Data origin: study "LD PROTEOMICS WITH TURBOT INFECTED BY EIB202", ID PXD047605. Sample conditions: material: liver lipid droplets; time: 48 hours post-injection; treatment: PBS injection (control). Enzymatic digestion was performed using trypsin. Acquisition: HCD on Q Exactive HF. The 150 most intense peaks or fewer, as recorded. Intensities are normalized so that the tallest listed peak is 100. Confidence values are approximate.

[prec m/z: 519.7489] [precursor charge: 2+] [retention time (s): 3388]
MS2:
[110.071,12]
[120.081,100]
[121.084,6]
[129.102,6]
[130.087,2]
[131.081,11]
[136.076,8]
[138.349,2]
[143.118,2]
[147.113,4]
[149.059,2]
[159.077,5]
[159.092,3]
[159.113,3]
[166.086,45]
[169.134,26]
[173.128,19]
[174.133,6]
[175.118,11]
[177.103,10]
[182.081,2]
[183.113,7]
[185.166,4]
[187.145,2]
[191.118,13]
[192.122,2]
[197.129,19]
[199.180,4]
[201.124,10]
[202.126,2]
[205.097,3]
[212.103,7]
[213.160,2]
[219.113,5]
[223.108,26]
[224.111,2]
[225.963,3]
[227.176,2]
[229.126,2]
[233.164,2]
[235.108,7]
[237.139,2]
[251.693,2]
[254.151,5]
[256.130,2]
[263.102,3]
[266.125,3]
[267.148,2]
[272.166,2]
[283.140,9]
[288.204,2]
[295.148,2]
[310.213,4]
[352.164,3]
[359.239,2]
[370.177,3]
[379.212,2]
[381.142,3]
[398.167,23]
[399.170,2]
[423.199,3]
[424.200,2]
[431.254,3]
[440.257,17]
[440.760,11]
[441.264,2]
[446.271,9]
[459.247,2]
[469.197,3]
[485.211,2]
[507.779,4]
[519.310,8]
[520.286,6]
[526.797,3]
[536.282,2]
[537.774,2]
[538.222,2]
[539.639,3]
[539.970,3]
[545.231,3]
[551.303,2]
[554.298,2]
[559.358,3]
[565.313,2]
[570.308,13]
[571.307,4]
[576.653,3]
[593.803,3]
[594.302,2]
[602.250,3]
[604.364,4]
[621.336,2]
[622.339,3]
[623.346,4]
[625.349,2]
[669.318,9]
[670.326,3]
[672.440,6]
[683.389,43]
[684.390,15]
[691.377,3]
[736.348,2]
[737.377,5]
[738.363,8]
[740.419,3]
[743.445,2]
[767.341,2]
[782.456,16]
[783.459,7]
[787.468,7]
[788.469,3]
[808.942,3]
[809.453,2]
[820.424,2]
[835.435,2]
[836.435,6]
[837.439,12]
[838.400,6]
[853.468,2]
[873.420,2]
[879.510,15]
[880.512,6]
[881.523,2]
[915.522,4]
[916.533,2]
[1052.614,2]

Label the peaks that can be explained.
y(1) +F at 166.086 | y(2) +G at 223.108 | y(3) +F at 370.177 | y(4) +D at 485.211 | y(7) +PNA at 767.341 | b(2) +LS at 201.124 | b(3) +A at 272.166 | b(6) +PNA at 554.298 | b(7) +D at 669.318 | b(9) +FG at 873.420 | y(2)-H2O at 205.097 | y(5)-H2O at 538.222 | b(2)-H2O at 183.113 | b(3)-H2O at 254.151 | b(6)-H2O at 536.282 | a(2) at 173.128 | internal-SAP at 256.130 | internal-APN at 283.140 | internal-PNAD at 398.167 | Imm-F at 120.081 | Imm-F+i at 121.084 | a(2)+i at 174.133 | b(2)+i at 202.126 | y(2)+i at 224.111 | internal-PNAD+i at 399.170 | b(7)+i at 670.326

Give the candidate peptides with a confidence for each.
LSAPNADFGF
Confidence: 0.99

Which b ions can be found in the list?
b2, b3, b6, b7 and b9.

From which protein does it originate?
Serpin domain-containing protein (F2P81_023823, A0A6A4RMV6), residues 171 to 180 (not unique: other genes encoding it, 2).

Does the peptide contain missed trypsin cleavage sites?
There are none.

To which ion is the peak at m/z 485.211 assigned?
The signal at m/z 485.211 corresponds to y(4), namely the last 4 residues (DFGF), charge 1+.